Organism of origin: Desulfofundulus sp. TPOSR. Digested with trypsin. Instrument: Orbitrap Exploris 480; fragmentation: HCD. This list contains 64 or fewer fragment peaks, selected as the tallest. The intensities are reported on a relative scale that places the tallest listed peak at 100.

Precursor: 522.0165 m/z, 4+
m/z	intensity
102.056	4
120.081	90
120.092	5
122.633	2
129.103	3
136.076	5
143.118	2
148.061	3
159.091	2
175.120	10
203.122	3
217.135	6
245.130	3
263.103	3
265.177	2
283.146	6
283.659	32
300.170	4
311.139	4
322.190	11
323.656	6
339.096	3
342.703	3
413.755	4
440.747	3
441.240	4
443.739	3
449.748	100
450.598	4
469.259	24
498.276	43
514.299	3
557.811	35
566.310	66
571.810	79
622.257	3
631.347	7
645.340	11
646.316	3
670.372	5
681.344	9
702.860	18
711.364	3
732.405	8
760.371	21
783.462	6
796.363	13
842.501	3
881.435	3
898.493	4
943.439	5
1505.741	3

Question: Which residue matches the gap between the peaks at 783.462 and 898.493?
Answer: Measured gap 115.031 versus residue mass 115.027: a match to aspartate (D).

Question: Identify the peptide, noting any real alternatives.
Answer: IRNSGRVDPFFDDPFFR [almost certain, 99%]

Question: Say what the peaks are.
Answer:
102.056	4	none
120.081	90	imm. F
120.092	5	none
122.633	2	none
129.103	3	none
136.076	5	none
143.118	2	none
148.061	3	none
159.091	2	none
175.120	10	y1
203.122	3	none
217.135	6	PF-CO internal
245.130	3	PF internal
263.103	3	FD internal
265.177	2	none
283.146	6	none
283.659	32	y4++
300.170	4	b8+++
311.139	4	none
322.190	11	y2
323.656	6	none
339.096	3	none
342.703	3	b6++
413.755	4	none
440.747	3	b8-H2O++
441.240	4	b8-NH3++
443.739	3	none
449.748	100	b8++
450.598	4	none
469.259	24	y3
498.276	43	b9++
514.299	3	none
557.811	35	none
566.310	66	y4
571.810	79	b10++
622.257	3	PFFDD internal
631.347	7	none
645.340	11	b11++
646.316	3	none
670.372	5	none
681.344	9	y5
702.860	18	b12++
711.364	3	none
732.405	8	none
760.371	21	b13++
783.462	6	b7
796.363	13	y6
842.501	3	none
881.435	3	none
898.493	4	b8
943.439	5	y7
1505.741	3	none

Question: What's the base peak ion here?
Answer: mz=449.748; ion=b8++; description=the first 8 residues (IRNSGRVD), charge 2+

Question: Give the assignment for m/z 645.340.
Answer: m/z 645.340 is labelled b11++, which refers to the first 11 residues (IRNSGRVDPFF), charge 2+.